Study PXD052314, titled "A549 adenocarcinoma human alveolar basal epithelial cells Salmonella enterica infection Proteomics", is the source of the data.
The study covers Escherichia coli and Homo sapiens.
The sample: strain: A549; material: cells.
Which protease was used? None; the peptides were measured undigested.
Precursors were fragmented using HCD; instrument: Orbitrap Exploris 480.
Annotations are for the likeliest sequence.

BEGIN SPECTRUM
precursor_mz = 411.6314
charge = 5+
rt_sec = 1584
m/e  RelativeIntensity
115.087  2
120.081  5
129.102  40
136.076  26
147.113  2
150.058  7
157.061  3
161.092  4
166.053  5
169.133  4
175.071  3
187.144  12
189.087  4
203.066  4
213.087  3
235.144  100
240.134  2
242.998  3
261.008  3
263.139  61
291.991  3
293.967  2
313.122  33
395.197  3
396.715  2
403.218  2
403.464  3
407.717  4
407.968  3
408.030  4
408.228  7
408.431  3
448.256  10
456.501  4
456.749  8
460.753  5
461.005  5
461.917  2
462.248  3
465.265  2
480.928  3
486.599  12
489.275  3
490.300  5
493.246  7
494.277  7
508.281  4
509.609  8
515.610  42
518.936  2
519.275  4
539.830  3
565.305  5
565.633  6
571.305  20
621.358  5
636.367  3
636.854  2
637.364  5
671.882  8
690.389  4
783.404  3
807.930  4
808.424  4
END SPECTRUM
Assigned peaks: 147.113 (y1 +K), 490.300 (y4 +SKQ), 637.364 (y5 +F), 636.854 (y10²⁺), 807.930 (y13²⁺ +DVQ), 571.305 (y14³⁺ +P), 129.102 (y1-H2O), 783.404 (y6-NH3), 636.367 (b6-H2O), 187.144 (a2), 408.030 (precursor-H2O⁵⁺), 408.228 (precursor-NH3⁵⁺), 120.081 (imm. F), 136.076 (imm. Y), 408.431 (precursor-NH3⁵⁺ iso1)
Proposed sequence: TIKPDVQKSKEYFSKQK, probability 90%
Modifications: none | Formula: C93H152N24O28 | Protein: Peroxiredoxin-1 (PRDX1, Q06830) | Location: 183-199 | Organism: Homo sapiens | Stretches of unproven order: T1-K3, D5-Q7, K8-Y12, S14-Q16